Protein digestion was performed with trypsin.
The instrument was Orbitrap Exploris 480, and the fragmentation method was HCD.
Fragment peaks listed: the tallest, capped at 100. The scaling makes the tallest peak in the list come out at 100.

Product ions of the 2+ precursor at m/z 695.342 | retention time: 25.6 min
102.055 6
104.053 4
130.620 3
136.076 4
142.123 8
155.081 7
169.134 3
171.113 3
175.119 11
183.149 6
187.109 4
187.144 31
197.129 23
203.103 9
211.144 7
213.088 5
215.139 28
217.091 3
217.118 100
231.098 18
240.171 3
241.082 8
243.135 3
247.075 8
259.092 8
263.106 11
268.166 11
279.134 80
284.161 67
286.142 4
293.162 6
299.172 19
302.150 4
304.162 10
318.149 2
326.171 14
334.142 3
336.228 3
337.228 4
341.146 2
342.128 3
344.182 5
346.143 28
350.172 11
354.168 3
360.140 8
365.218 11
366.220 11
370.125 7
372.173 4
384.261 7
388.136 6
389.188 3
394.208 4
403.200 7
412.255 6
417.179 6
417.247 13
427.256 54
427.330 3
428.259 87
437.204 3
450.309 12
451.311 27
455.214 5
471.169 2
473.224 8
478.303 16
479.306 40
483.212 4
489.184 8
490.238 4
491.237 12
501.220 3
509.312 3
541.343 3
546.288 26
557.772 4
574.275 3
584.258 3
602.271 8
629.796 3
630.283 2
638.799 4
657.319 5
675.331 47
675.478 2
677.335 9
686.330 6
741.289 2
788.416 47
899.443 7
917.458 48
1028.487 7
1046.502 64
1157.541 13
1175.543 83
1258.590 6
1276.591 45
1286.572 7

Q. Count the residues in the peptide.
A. It contains 11 residues.

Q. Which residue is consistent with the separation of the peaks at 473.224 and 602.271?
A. Spacing 129.047 -> glutamate (E), residue mass 129.043.

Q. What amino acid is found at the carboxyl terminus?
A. The residue is arginine (R).

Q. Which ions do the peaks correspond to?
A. {"175.119": "y1 +R", "304.162": "y2 +E", "417.247": "y3 +L", "546.288": "y4 +E", "675.331": "y5 +E", "788.416": "y6 +L", "917.458": "y7 +E", "1046.502": "y8 +E", "1175.543": "y9 +E", "1276.591": "y10 +T", "638.799": "y10++", "215.139": "b2 +IT", "344.182": "b3 +E", "473.224": "b4 +E", "602.271": "b5 +E", "657.319": "y5-H2O", "899.443": "y7-H2O", "1028.487": "y8-H2O", "1157.541": "y9-H2O", "1258.590": "y10-H2O", "629.796": "y10-H2O++", "630.283": "y10-NH3++", "197.129": "b2-H2O", "326.171": "b3-H2O", "455.214": "b4-H2O", "584.258": "b5-H2O", "187.144": "a2", "574.275": "a5", "686.330": "precursor-H2O++", "342.128": "int TEE-H2O", "360.140": "int TEE", "370.125": "int EEE-H2O", "388.136": "int EEE", "489.184": "int TEEE", "501.220": "int EEEL", "102.055": "imm E"}

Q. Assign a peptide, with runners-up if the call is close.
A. {"ITEEELEELER": 0.99}

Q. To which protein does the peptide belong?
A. DNA-binding transcriptional regulator, GntR family (SAMN02745219_00758, A0A1M6CUF7, Desulfofundulus thermosubterraneus), residues 109 to 119.

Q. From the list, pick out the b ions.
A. b2, b3, b4 and b5.